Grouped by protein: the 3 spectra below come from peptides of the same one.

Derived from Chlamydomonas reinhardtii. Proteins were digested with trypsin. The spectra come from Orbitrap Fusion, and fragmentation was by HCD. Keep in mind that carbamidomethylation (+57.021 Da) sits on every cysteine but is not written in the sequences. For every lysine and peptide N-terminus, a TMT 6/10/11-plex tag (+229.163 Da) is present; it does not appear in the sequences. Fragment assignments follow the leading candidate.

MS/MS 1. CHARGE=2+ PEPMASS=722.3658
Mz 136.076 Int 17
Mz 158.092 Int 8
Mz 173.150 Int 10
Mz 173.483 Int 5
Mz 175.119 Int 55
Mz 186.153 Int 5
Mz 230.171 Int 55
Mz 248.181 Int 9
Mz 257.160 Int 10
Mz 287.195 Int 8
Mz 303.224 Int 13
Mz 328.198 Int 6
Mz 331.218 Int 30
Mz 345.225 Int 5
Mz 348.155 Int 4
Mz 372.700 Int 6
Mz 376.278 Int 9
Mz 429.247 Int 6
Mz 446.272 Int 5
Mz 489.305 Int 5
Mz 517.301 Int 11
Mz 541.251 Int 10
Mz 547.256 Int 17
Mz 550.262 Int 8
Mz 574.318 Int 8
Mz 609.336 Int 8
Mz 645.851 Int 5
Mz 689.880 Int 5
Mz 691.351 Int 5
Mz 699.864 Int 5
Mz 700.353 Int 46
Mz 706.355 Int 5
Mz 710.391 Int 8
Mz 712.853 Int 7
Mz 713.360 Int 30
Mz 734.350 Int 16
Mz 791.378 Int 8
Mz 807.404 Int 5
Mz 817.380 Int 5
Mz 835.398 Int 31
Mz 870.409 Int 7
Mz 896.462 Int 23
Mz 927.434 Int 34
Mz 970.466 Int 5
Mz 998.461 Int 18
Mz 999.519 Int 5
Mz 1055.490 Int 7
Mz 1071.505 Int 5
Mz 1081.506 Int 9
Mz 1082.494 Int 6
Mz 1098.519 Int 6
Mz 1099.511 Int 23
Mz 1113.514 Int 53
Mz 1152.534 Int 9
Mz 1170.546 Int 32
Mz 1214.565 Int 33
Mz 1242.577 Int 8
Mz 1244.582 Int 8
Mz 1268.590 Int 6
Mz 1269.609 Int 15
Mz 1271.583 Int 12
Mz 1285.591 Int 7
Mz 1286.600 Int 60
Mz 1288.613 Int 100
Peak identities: y1 = 175.119; cleaved tag = 230.171; y9 = 1113.514; y8 = 927.434; b8 = 1170.546; b5 = 835.398; b1 = 331.218; precursor-H2O²⁺ = 713.360; b7 = 1099.511; b6 = 998.461; immonium Y = 136.076; b4 = 734.350; b9 = 1269.609; a1 = 303.224; b2 = 517.301; y2-NH3 = 257.160; b8-H2O = 1152.534; b7-H2O = 1081.506; y1-NH3 = 158.092; b3 = 574.318; y5 = 609.336; y7 = 870.409; y4-NH3 = 429.247; y3-NH3 = 328.198; y4 = 446.272; a2 = 489.305; y3 = 345.225; a5 = 807.404; b5-H2O = 817.380; a6 = 970.466; a4 = 706.355
Possible identities:
1) TWGCTYTAVR	99%

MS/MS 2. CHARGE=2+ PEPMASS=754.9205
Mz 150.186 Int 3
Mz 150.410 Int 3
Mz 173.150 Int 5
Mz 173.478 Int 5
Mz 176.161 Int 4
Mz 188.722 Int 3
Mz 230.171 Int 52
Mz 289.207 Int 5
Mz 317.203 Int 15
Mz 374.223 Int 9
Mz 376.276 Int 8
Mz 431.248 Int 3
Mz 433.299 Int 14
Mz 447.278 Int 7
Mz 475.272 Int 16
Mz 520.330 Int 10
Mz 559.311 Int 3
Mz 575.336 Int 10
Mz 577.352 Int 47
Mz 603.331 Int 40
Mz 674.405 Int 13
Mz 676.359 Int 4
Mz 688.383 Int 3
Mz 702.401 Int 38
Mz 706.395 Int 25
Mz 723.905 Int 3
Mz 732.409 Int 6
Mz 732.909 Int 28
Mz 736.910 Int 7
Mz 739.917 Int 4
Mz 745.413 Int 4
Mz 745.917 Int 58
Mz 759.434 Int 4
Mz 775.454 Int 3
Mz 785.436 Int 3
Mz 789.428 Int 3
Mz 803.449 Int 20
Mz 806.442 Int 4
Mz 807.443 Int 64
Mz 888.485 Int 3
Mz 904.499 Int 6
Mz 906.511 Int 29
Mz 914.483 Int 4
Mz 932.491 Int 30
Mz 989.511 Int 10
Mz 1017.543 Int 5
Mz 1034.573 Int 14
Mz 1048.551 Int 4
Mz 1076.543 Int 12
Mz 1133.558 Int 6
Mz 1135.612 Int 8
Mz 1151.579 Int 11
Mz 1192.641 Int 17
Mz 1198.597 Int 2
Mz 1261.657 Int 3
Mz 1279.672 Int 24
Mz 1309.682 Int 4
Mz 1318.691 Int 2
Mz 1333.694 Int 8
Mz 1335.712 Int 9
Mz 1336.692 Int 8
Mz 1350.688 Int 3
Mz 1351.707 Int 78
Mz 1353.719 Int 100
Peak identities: y6 = 807.443; precursor-H2O²⁺ = 745.917; cleaved tag = 230.171; y4 = 577.352; b4 = 603.331; b5 = 702.401; b7 = 932.491; y7 = 906.511; y5 = 706.395; b6 = 803.449; y10 = 1192.641; b3 = 475.272; b1 = 317.203; y8 = 1034.573; y2 = 433.299; a5 = 674.405; b9 = 1076.543; y3 = 520.330; a4 = 575.336; b8 = 989.511; b2 = 374.223; y9 = 1135.612; y1 = 376.276; a3 = 447.278; b10 = 1133.558; a7 = 904.499; y8-NH3 = 1017.543; a1 = 289.207; b7-H2O = 914.483; a9 = 1048.551; y9-H2O²⁺ = 559.311; y6-H2O = 789.428; y5-H2O = 688.383; b6-H2O = 785.436; a6 = 775.454
Possible identities:
1) SGTQVTEGSGK	99%

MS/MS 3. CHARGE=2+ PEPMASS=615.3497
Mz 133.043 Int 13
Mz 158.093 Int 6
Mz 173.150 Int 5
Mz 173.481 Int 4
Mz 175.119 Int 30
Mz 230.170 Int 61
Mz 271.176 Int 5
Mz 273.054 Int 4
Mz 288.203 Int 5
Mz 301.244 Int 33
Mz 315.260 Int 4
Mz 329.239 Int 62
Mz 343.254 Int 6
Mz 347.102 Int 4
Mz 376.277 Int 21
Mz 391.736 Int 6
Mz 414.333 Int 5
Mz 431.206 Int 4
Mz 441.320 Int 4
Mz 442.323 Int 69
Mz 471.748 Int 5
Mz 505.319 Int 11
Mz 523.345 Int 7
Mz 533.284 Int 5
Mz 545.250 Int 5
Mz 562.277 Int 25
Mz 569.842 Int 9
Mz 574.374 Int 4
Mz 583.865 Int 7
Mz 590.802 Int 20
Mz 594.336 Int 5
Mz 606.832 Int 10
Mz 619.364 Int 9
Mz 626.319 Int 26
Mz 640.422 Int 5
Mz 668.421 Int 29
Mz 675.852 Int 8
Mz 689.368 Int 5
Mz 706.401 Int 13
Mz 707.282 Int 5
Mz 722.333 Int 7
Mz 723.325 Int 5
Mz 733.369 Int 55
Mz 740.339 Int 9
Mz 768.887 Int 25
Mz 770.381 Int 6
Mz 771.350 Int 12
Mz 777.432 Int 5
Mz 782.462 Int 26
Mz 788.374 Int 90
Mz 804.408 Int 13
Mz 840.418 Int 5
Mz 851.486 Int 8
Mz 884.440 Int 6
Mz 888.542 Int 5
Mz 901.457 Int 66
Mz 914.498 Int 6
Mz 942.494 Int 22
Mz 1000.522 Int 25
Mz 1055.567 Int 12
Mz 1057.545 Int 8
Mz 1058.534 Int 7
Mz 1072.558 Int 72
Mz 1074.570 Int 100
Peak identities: y6 = 788.374; b2 = 442.323; y7 = 901.457; b1 = 329.239; cleaved tag = 230.170; a1 = 301.244; y1 = 175.119; b4 = 668.421; b5 = 782.462; y4 = 562.277; b6 = 942.494; immonium C(cam) = 133.043; y6-NH3 = 771.350; precursor-NH3²⁺ = 606.832; y1-NH3 = 158.093; a6 = 914.498; a2 = 414.333; y2 = 288.203; a4 = 640.422; y4-NH3 = 545.250; y2-NH3 = 271.176; y3-NH3 = 431.206
Possible identities:
1) VLPENCLR	99%

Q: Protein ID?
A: Calcium-transporting ATPase (CHLRE_12g505350v5, A0A2K3D2Z5).

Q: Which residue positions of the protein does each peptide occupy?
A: SGTQVTEGSGK (234-244), TWGCTYTAVR (454-463), VLPENCLR (1062-1069).

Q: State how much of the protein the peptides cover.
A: covered=29; length=1127 residues; coverage=3%